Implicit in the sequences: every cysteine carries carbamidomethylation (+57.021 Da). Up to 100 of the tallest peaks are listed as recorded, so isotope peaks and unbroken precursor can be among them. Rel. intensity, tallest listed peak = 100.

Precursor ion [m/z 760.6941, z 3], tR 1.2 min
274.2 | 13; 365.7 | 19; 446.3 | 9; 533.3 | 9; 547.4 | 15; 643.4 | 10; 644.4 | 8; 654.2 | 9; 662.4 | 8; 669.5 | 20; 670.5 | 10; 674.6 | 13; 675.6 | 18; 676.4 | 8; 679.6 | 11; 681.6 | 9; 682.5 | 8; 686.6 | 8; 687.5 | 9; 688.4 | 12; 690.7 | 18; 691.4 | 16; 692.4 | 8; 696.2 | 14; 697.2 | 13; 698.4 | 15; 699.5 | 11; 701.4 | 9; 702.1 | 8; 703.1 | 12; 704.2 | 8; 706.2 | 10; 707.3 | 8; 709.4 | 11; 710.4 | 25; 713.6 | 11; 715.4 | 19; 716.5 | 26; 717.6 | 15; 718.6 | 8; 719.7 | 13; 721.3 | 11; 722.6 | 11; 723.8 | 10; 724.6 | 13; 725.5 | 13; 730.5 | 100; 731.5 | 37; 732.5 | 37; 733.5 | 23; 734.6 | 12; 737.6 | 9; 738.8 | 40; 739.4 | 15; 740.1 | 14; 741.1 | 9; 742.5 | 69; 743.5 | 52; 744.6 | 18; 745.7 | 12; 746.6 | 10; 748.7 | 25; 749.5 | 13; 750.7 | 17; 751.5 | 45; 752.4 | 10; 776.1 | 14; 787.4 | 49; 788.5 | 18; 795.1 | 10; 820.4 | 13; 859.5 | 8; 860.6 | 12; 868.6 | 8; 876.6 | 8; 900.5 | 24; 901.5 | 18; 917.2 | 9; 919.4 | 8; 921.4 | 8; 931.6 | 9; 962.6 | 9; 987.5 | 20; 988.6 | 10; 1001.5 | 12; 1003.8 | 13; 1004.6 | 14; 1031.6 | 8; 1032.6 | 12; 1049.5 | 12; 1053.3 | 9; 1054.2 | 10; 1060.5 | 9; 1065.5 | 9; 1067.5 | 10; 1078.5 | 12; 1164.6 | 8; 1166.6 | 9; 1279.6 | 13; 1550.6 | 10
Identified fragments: 274.2: y_2 +VR; 730.5: y_6; 900.5: y_8 +GL; 1001.5: y_9 +T; 687.5: y_13^2; 795.1: y_15^2 +QS; 820.4: b_8; 1049.5: b_11 +SAA; 1164.6: b_12 +D; 1279.6: b_13 +D; 1550.6: b_16 +TGL; 776.1: b_16^2; 1031.6: b_11-H2O; 710.4: b_15-H2O^2; 731.5: y_6 isotope; 901.5: y_8 isotope
Putative peptide: SAATM[+15.9949]DVQSAADDTGLPM[+15.9949]LVVR (confidence 90%)
Modified residues: oxidation on M5 and oxidation on M18; Chemical formula: C93H158N26O36S2; Mass error: -7.4 ppm; Matched intensity: 21%; Backbone bonds with an ion: 9 of 21; Observed mass: 2279.060 Da; Order taken from the database: S1-V7, G15-L16, P17-V20, V21-R22

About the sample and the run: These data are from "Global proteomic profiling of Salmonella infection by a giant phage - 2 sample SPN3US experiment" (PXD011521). Digestion enzyme: trypsin. Instrument | LTQ Orbitrap Velos. Fragment tolerance: 0.5 m/z.